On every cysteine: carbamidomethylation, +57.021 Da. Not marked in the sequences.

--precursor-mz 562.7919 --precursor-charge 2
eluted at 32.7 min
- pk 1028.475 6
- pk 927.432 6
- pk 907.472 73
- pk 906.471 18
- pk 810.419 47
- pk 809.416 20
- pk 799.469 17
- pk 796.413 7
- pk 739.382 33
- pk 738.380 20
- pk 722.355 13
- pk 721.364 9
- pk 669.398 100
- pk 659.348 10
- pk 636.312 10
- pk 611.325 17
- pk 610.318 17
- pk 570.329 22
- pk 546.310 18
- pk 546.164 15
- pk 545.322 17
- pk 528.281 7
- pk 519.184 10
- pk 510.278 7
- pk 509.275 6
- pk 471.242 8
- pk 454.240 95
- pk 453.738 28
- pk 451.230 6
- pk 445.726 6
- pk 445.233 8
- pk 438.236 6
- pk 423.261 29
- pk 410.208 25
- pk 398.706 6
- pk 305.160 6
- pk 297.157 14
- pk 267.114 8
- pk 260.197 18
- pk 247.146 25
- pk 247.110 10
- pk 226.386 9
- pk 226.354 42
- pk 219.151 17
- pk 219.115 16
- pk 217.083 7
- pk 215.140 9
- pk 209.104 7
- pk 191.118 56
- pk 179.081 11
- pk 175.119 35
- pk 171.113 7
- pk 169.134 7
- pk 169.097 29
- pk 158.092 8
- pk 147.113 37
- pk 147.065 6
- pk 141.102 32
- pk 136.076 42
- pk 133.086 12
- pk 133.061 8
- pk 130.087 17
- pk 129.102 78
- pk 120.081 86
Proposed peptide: AFPAQTASGFK
Confidence in the match: firm
Close rivals: none close
Mods: none
Theoretical neutral mass: 1123.5662 Da
Source protein: BAR/IMD domain-containing adapter protein 2 (BAIAP2, Q9UQB8)
Taxon: Homo sapiens
Fragment ions:
| m/z | ion |
|---|---|
| 120.081 | Imm-F |
| 129.102 | y1-H2O |
| 130.087 | y1-NH3 |
| 147.113 | y1 |
| 191.118 | a2 |
| 219.115 | b2 |
| 297.157 | PAQ internal |
| 438.236 | y4 |
| 453.738 | y9^2 |
| 509.275 | y5 |
| 610.318 | y6 |
| 738.380 | y7 |
| 809.416 | y8 |
| 906.471 | y9 |

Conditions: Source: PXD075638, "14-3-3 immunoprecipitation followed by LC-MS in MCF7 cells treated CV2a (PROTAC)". The sample comes from Homo sapiens. Sample details: strain: MCF7; material: cells; extract: pan-14-3-3 immunoprecipitation. Proteolysis was carried out with trypsin. The peptide ions were fragmented by HCD; the mass spectrometer was Orbitrap Exploris 480.